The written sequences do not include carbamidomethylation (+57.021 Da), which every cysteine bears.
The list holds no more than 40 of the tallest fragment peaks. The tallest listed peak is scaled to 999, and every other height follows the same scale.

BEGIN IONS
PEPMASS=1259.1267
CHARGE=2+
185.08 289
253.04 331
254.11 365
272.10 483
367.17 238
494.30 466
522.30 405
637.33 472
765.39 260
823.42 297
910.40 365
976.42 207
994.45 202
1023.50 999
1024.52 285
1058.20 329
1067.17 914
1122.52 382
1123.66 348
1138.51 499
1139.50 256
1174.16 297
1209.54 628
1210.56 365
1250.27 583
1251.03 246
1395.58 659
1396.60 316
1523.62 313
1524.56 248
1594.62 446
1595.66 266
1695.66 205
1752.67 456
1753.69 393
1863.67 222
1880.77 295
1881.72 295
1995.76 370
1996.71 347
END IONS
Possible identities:
- AVTLHDQGTAQWADLSSQFYLR[Label:13C(6)15N(4)] 99%
Molecular formula: C106[13C]6H167N27[15N]4O35; Mass error: +2.6 ppm; Matched intensity: 92%; Cleavages seen: 16 of 21; Measured neutral mass: 2516.239 Da; Order taken from the database: A1-V2, S17-L21
Peak annotations: y1+ (185.08) | y6+ (823.42) | y7+ (910.40) | y8+ (1023.50) | y9+ (1138.51) | y10+ (1209.54) | y11+ (1395.58) | y12+ (1523.62) | y13+ (1594.62) | y14+ (1695.66) | y15+ (1752.67) | y16+ (1880.77) | y17+ (1995.76) | y18++ (1067.17) | y20++ (1174.16) | b3+ (272.10) | b5+ (522.30) | b6+ (637.33) | b7+ (765.39) | b10+ (994.45) | b11+ (1122.52) | y16-NH3+ (1863.67) | b3-H2O+ (254.11) | b4-H2O+ (367.17) | b10-H2O+ (976.42) | a5+ (494.30) | prec-H2O++ (1250.27) | y8+ iso1 (1024.52) | y9+ iso1 (1139.50) | y10+ iso1 (1210.56) | y11+ iso1 (1396.60) | y12+ iso1 (1524.56) | y13+ iso1 (1595.66) | y15+ iso1 (1753.69) | y16+ iso1 (1881.72) | y17+ iso1 (1996.71)

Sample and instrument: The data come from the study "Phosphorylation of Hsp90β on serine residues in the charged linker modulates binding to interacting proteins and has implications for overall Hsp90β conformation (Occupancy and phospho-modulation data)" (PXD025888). Sample organism: Homo sapiens. Tandem mass spectra were obtained on Orbitrap Fusion. Fragments were measured at unit resolution, so match them within 0.5 m/z.